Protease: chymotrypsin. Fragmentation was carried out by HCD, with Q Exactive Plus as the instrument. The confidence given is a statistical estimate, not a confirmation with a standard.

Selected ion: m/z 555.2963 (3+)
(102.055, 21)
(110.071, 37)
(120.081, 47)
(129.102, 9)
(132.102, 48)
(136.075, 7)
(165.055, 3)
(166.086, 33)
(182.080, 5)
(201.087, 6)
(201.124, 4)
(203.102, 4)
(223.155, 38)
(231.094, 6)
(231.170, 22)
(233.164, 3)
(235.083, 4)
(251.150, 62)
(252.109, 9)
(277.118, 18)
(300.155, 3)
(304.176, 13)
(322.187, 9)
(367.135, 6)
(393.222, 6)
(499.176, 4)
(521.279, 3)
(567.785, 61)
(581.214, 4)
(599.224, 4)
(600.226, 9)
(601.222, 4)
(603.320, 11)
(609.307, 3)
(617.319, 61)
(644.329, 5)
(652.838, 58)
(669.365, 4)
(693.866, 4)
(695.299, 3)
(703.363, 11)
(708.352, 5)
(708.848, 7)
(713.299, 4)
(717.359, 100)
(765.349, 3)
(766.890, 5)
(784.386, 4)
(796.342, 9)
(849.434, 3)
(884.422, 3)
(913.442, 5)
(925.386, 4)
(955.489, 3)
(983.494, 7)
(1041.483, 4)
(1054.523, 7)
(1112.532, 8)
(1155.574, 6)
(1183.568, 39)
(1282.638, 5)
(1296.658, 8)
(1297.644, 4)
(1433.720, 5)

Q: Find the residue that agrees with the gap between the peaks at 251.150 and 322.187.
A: gap=71.037; residue=alanine (A); residue mass=71.037

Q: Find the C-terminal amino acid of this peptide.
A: Leucine or isoleucine, i.e. L/I.

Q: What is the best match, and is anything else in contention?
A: HLAAQEDRVNVAEVL (0.99)

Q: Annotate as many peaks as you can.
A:
ion	m/z
imm(E)	102.055
imm(H)	110.071
y1	132.102
internal AE	201.087
a2	223.155
y2	231.170
b2	251.150
internal VAE	300.155
b3-H2O	304.176
b3	322.187
b4	393.222
b5	521.279
b10++	567.785
b11++	617.319
b12-NH3++	644.329
b12++	652.838
b13-H2O++	708.352
b13-NH3++	708.848
b13++	717.359
b7	765.349
b14++	766.890
b13	1433.720

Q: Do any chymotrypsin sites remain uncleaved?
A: Missed after L2; count 1.

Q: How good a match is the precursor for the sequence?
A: Since the calculated m/z is 555.2969, the error works out to -1.1 ppm.

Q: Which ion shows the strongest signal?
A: You are looking at b13++ at m/z 717.359, which corresponds to the first 13 residues (HLAAQEDRVNVAE), charge 2+.

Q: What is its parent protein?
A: Ankyrin-3 (ANK3, Q12955), residues 702 to 716.